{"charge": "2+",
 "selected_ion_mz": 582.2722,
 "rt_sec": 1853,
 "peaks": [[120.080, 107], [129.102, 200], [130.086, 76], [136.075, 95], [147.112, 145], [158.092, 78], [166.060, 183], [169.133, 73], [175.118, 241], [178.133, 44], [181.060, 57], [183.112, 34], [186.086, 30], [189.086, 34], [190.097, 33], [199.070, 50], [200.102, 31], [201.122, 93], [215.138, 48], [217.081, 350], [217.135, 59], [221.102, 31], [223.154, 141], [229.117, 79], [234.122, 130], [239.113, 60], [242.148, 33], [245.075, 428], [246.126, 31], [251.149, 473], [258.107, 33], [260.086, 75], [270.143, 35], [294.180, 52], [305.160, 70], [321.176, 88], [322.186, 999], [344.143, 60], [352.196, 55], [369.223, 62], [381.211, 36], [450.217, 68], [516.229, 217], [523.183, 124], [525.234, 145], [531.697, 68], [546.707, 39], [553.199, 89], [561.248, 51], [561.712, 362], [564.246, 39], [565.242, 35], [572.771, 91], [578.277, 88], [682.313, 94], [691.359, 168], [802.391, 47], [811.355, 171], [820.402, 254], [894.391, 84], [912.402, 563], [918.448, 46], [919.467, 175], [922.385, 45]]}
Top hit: DEVEIQESSK - 99%
Formula: C47H78N12O22
Calculated mass: 1162.5354 Da
Explained intensity: 27%
Bonds covered: 7 of 9
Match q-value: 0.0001
Organism: Mus musculus
Fragment ions:
245.075 b2
217.081 a2
820.402 y7
129.102 y1-H2O
919.467 y8
691.359 y6
147.112 y1
578.277 y5
321.176 y3
130.086 y1-NH3
450.217 y4
344.143 b3
561.248 y5-NH3
802.391 y7-H2O

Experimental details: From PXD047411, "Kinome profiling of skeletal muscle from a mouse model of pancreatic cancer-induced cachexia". organism=Mus musculus. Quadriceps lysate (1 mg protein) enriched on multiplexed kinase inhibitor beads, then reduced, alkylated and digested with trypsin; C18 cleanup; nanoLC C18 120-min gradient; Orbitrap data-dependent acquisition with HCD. Recorded for this sample: strain: C57BL/6J; material: quadriceps muscle; extract: multiplexed kinase inhibitor bead enrichment. Digestion protease: trypsin. Acquisition: HCD on Q Exactive HF.